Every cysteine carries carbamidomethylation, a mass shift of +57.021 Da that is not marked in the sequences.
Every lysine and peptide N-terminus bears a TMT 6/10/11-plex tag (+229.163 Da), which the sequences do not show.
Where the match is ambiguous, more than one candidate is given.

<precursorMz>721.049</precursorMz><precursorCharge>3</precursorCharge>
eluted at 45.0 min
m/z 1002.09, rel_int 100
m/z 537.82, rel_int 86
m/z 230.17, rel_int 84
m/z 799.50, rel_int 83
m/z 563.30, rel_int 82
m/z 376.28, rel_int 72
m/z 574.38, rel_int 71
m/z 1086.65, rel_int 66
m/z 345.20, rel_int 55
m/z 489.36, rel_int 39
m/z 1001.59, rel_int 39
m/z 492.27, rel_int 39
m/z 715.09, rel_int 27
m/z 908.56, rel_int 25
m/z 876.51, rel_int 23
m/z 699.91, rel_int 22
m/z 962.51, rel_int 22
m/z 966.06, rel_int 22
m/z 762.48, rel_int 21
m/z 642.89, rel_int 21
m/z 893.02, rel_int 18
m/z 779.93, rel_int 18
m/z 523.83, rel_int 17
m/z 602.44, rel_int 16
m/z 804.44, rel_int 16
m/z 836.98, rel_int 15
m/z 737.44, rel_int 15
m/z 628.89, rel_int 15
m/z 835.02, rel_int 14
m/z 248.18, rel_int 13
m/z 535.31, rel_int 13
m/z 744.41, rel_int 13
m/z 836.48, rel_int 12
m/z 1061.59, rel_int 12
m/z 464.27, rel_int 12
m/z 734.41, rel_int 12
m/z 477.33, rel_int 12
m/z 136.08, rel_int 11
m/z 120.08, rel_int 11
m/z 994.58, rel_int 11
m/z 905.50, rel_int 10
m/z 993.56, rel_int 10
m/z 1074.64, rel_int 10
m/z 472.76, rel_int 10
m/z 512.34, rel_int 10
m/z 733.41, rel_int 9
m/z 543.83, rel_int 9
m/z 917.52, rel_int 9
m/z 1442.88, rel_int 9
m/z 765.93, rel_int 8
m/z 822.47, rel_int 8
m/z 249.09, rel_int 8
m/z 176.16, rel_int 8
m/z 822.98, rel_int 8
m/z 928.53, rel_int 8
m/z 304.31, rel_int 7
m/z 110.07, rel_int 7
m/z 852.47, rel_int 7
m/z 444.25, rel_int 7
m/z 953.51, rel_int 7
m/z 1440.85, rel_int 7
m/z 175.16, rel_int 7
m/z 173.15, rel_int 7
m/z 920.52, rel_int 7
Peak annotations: 230.17 = whole tag; 563.30 = b3+; 376.28 = y1+; 574.38 = y3+; 962.51 = b8+; 804.44 = b6+; 737.44 = y4+; 535.31 = a3+; 1061.59 = b9+; 477.33 = y2+; 136.08 = Y immonium; 120.08 = F immonium; 905.50 = b7+; 733.41 = b5+; 852.47 = y5+; 953.51 = y6+
Call: AFDLGATGVM[Oxidation]TDYPTK, probability 99%
Calculated monoisotopic mass: 2160.1179 Da | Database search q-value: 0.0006 | Protein match: Lysophospholipase D GDPD1 (Gdpd1, Q0VGK4) | Location: 289-304 | Protein's organism: Rattus norvegicus | Observed mass: 2160.125 Da | Order not shown by the fragments: A1-D3, L4-G5
Likely also present: DFAPGKPLNCIIK [z=3] - 489.36 = y2+; 492.27 = b2+; 602.44 = y3+; 876.51 = y5+; 1074.64 = b6+; 1086.65 = y7+

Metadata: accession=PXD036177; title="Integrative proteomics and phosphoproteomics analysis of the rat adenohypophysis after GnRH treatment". The analysed material came from Rattus norvegicus. Experimental condition: material: adenohypophysis; multiplexed conditions: negative control and GnRH (gonadorelin) treated. Digestion protease: trypsin. Fragmentation by HCD; spectra measured on Q Exactive HF.